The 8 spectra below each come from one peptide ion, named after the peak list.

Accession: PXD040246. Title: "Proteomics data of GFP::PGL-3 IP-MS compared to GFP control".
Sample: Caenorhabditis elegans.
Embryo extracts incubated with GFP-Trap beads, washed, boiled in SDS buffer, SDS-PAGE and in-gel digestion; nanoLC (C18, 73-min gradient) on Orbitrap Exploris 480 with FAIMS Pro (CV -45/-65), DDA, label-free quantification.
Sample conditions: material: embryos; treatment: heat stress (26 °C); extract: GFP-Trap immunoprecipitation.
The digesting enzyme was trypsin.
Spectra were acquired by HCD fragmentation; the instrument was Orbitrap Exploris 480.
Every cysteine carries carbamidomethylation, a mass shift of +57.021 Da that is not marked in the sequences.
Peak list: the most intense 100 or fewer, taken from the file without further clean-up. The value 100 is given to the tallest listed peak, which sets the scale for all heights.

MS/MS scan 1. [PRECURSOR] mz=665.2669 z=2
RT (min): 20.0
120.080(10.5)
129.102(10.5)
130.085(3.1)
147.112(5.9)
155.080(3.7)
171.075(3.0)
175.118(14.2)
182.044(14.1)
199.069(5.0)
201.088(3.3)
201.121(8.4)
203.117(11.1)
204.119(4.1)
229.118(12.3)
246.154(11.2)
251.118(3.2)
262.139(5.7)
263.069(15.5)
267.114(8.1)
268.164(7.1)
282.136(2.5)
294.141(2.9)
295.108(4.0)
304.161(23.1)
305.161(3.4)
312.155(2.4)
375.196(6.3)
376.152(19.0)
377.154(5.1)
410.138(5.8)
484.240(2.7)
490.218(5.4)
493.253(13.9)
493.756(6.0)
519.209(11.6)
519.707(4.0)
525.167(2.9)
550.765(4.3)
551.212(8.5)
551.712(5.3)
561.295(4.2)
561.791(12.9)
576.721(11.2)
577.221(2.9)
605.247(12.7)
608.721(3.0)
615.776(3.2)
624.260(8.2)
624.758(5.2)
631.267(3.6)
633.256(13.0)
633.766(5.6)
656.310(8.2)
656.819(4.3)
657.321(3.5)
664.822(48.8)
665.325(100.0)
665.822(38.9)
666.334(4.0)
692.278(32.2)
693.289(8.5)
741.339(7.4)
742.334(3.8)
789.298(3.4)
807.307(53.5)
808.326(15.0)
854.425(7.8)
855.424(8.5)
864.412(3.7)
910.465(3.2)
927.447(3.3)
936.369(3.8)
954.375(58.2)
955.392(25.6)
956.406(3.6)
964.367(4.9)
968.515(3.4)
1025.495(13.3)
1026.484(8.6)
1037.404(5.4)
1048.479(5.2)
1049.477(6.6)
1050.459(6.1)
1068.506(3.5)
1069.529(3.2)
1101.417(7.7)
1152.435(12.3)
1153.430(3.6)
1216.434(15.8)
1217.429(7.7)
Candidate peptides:
#1 IDM(+15.99)FDSDDEAR [almost certain]
Modified residues: oxidation on M3
Chemical formula: C53H80N14O24S
Theoretical neutral mass: 1328.5191 Da
Bond coverage: 10 of 10
Protein: Ubiquitin carboxyl-terminal hydrolase 7 (math-33, Q7JKC3)
Fragment matches:
120.080 → imm(F)
175.118 → y(1)
201.088 → internal-EA
201.121 → a(2)
229.118 → b(2)
246.154 → y(2)
263.069 → internal-DM(+15.99)
267.114 → internal-M(+15.99)F-CO
295.108 → internal-M(+15.99)F
312.155 → b(3)-CH4SO
375.196 → y(3)
376.152 → b(3)
377.154 → b(3) isotope
410.138 → internal-DM(+15.99)F
490.218 → y(4)
519.209 → y(9)-CH4SO++
519.707 → y(9)-CH4SO++ isotope
551.212 → y(9)++
551.712 → y(9)++ isotope
576.721 → y(10)-CH4SO++
577.221 → y(10)-CH4SO++ isotope
605.247 → y(5)
608.721 → y(10)++
692.278 → y(6)
789.298 → y(7)-H2O
807.307 → y(7)
936.369 → y(8)-H2O
954.375 → y(8)
1037.404 → y(9)-CH4SO
1101.417 → y(9)
1152.435 → y(10)-CH4SO
1153.430 → y(10)-CH4SO isotope
1216.434 → y(10)
1217.429 → y(10) isotope

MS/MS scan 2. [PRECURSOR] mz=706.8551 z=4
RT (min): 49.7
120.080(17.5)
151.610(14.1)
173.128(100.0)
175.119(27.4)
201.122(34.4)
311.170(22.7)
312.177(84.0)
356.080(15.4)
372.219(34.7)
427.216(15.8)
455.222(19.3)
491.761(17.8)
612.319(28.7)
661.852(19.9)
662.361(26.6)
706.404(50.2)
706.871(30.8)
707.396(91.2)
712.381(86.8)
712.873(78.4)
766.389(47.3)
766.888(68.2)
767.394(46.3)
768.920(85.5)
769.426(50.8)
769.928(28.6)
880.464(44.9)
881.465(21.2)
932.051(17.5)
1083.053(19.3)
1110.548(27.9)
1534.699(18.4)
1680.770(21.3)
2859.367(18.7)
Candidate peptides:
#1 TVDSNGSGPGSSEIITVIETPLKDDHR [highly likely]
Modified residues: none
Chemical formula: C118H194N34O46
Theoretical neutral mass: 2823.3886 Da
Bond coverage: 9 of 26
Protein: ANK_REP_REGION domain-containing protein (CELE_T07C4.3, A0A8S4SL88)
Fragment matches:
173.128 → a(2)
175.119 → y(1)
201.122 → b(2)
312.177 → y(2)
612.319 → y(10)++
661.852 → y(11)++
712.381 → y(12)++
766.389 → y(6)-NH3
767.394 → y(6)-NH3 isotope
768.920 → y(13)++
769.426 → y(13)++ isotope
769.928 → y(13)++ 2nd isotope
880.464 → y(7)
881.465 → y(7) isotope
1110.548 → y(9)

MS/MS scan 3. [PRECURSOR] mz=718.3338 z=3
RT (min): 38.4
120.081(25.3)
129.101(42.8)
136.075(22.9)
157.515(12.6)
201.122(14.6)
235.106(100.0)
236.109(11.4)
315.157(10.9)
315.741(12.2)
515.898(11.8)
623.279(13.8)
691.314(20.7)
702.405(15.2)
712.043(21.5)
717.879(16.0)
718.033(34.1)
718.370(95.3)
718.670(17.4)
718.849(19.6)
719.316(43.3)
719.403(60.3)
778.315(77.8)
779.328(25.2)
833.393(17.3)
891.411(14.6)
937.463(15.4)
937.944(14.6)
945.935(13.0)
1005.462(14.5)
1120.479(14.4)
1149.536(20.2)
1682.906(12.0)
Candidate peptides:
#1 DFGM(+15.99)RPISLDNIDDNETGK [highly likely]
Modified residues: oxidation on M4
Chemical formula: C89H141N25O35S
Theoretical neutral mass: 2151.9743 Da
Bond coverage: 6 of 18
Protein: NOmpA Homolog (Drosophila nompA: no mechanoreceptor potential A) (noah-1, Q8T3B7)
Fragment matches:
120.081 → imm(F)
129.101 → y(1)-H2O
201.122 → internal-IS
235.106 → a(2)
236.109 → a(2) isotope
623.279 → b(11)-NH3++
778.315 → y(7)
833.393 → b(7)
891.411 → y(8)
945.935 → y(17)++
1005.462 → y(9)
1120.479 → y(10)

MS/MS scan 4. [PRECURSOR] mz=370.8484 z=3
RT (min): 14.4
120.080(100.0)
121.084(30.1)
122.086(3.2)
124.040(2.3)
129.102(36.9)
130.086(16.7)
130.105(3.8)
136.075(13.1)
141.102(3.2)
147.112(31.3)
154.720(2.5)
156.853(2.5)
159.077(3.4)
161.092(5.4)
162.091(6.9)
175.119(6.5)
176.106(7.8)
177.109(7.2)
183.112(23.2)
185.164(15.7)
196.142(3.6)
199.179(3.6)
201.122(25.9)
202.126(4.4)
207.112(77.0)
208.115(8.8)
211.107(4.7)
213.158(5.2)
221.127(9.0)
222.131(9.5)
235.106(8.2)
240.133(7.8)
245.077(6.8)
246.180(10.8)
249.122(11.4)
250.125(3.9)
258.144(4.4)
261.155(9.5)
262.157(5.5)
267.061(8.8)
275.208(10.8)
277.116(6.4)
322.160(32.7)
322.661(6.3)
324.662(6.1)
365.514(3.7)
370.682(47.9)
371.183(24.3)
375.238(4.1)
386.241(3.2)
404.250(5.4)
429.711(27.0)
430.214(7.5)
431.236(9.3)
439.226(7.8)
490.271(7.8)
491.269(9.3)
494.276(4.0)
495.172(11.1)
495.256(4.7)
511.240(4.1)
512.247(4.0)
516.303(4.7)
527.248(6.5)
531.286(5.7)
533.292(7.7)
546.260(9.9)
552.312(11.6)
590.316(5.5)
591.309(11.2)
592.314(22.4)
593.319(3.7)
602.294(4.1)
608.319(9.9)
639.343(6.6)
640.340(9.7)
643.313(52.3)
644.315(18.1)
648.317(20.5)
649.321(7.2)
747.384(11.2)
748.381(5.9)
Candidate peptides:
#1 SFEVDEEKK [almost certain]
Modified residues: none
Chemical formula: C48H75N11O19
Theoretical neutral mass: 1109.5241 Da
Bond coverage: 7 of 8
Protein: Small ribosomal subunit protein eS6 (rps-6, Q9NEN6)
Fragment matches:
120.080 → imm(F)
129.102 → y(1)-H2O
130.086 → y(1)-NH3
130.105 → y(1)-H2O isotope
147.112 → y(1)
207.112 → a(2)
208.115 → a(2) isotope
235.106 → b(2)
258.144 → y(4)-H2O++
275.208 → y(2)
324.662 → y(5)++
386.241 → y(3)-H2O
404.250 → y(3)
429.711 → y(7)-H2O++
430.214 → y(7)-H2O++ isotope
533.292 → y(4)
648.317 → y(5)
649.321 → y(5) isotope
747.384 → y(6)
748.381 → y(6) isotope

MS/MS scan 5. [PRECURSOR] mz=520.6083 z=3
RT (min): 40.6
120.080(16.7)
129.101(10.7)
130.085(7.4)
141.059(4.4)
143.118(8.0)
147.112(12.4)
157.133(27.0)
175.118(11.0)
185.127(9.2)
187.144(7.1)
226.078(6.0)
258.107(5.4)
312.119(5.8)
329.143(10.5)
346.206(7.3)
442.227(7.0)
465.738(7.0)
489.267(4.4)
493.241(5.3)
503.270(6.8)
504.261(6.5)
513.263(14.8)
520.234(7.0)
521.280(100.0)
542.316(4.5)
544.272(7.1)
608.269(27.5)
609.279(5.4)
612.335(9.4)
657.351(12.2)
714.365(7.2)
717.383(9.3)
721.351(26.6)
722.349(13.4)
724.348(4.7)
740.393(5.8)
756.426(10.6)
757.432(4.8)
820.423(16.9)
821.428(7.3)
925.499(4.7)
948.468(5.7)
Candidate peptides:
#1 ALQEAVQVLDM(+15.99)AQK [almost certain]
Modified residues: oxidation on M11
Chemical formula: C66H114N18O23S
Theoretical neutral mass: 1558.8025 Da
Bond coverage: 10 of 13
Protein: Mediator of RNA polymerase II transcription subunit 17 (mdt-17, Q9NAL4)
Fragment matches:
129.101 → y(1)-H2O
130.085 → y(1)-NH3
147.112 → y(1)
157.133 → a(2)
185.127 → b(2)
258.107 → internal-QE
329.143 → internal-QEA
346.206 → y(3)
442.227 → b(4)
465.738 → y(8)-H2O++
493.241 → y(4)
513.263 → b(5)
544.272 → y(5)-CH4SO
608.269 → y(5)
609.279 → y(5) isotope
612.335 → b(6)
657.351 → y(6)-CH4SO
721.351 → y(6)
722.349 → y(6) isotope
740.393 → b(7)
756.426 → y(7)-CH4SO
757.432 → y(7)-CH4SO isotope
820.423 → y(7)
821.428 → y(7) isotope
948.468 → y(8)

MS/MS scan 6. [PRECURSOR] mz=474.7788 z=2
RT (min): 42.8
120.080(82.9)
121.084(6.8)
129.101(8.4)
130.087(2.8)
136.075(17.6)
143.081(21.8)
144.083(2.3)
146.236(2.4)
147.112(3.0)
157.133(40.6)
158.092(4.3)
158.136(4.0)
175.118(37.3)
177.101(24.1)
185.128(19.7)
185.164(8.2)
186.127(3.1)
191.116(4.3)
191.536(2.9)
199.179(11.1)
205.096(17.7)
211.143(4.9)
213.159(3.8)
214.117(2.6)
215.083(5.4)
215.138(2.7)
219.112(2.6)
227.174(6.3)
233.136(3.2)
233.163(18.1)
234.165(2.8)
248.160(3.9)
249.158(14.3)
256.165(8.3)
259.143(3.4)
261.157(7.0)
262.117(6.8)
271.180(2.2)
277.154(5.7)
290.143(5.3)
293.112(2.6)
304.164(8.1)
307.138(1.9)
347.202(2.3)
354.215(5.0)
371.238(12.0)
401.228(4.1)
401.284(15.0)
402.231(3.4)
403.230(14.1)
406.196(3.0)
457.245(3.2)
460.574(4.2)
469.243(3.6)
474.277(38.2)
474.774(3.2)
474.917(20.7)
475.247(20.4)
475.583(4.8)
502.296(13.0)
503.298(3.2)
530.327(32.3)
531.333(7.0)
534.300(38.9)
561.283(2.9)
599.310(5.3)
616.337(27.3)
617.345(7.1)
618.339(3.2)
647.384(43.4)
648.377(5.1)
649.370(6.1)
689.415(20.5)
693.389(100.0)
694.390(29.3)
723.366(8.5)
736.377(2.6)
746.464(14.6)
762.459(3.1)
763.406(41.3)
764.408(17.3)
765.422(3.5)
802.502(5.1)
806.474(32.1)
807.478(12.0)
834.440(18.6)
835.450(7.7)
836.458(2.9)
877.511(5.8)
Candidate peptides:
#1 AAIYELIR [almost certain]
Modified residues: none
Chemical formula: C44H73N11O12
Theoretical neutral mass: 947.5440 Da
Bond coverage: 6 of 7
Protein: Uncharacterized protein byn-1 (byn-1, Q20932)
Fragment matches:
136.075 → imm(Y)
143.081 → b(2)
144.083 → b(2) isotope
158.092 → y(1)-NH3
175.118 → y(1)
256.165 → b(3)
347.202 → y(5)++
401.284 → y(3)
406.196 → internal-IYE
474.774 → precursor++
530.327 → y(4)
531.333 → y(4) isotope
693.389 → y(5)
694.390 → y(5) isotope
806.474 → y(6)
807.478 → y(6) isotope
877.511 → y(7)

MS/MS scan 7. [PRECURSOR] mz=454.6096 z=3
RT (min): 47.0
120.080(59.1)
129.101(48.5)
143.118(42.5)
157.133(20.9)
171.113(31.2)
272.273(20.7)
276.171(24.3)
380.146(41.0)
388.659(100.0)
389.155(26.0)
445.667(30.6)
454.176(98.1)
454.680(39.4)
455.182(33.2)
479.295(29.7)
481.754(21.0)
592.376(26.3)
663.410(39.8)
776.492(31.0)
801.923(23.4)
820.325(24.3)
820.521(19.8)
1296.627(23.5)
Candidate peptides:
#1 VANTSLIALFKGK [highly likely]
Modified residues: none
Chemical formula: C63H108N16O17
Theoretical neutral mass: 1360.8078 Da
Bond coverage: 5 of 12
Protein: Small ribosomal subunit protein uS12 (rps-23, Q19877)
Fragment matches:
120.080 → imm(F)
129.101 → y(1)-H2O
143.118 → a(2)
171.113 → b(2)
479.295 → y(4)
592.376 → y(5)
663.410 → y(6)
776.492 → y(7)

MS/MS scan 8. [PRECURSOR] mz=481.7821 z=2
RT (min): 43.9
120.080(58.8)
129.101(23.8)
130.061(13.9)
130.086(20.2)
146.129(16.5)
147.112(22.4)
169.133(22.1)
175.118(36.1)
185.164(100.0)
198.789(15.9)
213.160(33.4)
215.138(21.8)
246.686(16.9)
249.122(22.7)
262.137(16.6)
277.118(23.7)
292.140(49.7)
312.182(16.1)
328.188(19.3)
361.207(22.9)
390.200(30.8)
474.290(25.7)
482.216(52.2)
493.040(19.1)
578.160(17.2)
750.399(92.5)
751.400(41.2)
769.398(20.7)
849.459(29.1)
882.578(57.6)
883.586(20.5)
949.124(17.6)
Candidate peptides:
#1 IVFELVDK [almost certain]
Modified residues: none
Chemical formula: C46H75N9O13
Theoretical neutral mass: 961.5484 Da
Bond coverage: 6 of 7
Protein: Protein regulator of cytokinesis 1 (spd-1, G5ED58)
Fragment matches:
120.080 → imm(F)
129.101 → y(1)-H2O
130.086 → y(1)-NH3
147.112 → y(1)
185.164 → a(2)
213.160 → b(2)
249.122 → internal-FE-CO
262.137 → y(2)
277.118 → internal-FE
328.188 → internal-LVD
361.207 → y(3)
390.200 → internal-FEL
474.290 → y(4)
750.399 → y(6)
751.400 → y(6) isotope
849.459 → y(7)